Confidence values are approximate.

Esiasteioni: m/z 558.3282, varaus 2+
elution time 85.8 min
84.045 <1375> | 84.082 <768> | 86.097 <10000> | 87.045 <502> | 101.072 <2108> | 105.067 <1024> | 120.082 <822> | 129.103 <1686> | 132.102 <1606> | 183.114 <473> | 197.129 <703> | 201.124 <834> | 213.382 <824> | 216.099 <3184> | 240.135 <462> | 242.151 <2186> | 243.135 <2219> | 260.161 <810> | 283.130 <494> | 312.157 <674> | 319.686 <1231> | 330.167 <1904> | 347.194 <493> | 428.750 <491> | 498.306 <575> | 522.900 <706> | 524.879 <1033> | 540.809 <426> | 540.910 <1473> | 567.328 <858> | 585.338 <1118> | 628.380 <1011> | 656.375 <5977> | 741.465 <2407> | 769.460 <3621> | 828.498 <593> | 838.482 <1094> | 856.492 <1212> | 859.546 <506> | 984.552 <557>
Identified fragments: {"Imm-E-H2O": 84.045, "Imm-L/I": 86.097, "Imm-Q": 101.072, "y1": 132.102, "LS-H2O internal": 183.114, "LS internal": 201.124, "SQ internal": 216.099, "y2-H2O": 242.151, "y2-NH3": 243.135, "y2": 260.161, "b6-H2O 2+": 319.686, "y3-NH3": 330.167, "y3": 347.194, "b8 2+": 428.750, "b4": 498.306, "b5-H2O": 567.328, "b5": 585.338, "a6": 628.380, "b6": 656.375, "a7": 741.465, "b7": 769.460, "a8": 828.498, "b8-H2O": 838.482, "b8": 856.492, "b9": 984.552}
Likeliest peptide: REVLSALSQL
Match confidence: 99%
Could also be: nothing close
PTMs: none | Monoisotopic mass: 1114.6346 Da | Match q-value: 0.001 | From protein: Gametogenetin-binding protein 2 (GGNBP2, Q9H3C7) | Species: Homo sapiens

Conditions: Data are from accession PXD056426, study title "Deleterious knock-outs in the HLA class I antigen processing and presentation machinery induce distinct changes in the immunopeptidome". Species sampled: Homo sapiens. The sample: strain: HAP1; material: cultured cells; extract: HLA class I immunopeptides (W6/32 immunoprecipitation). The experiment did not involve protease digestion of the sample. How were the spectra acquired? On Q Exactive HF, using HCD.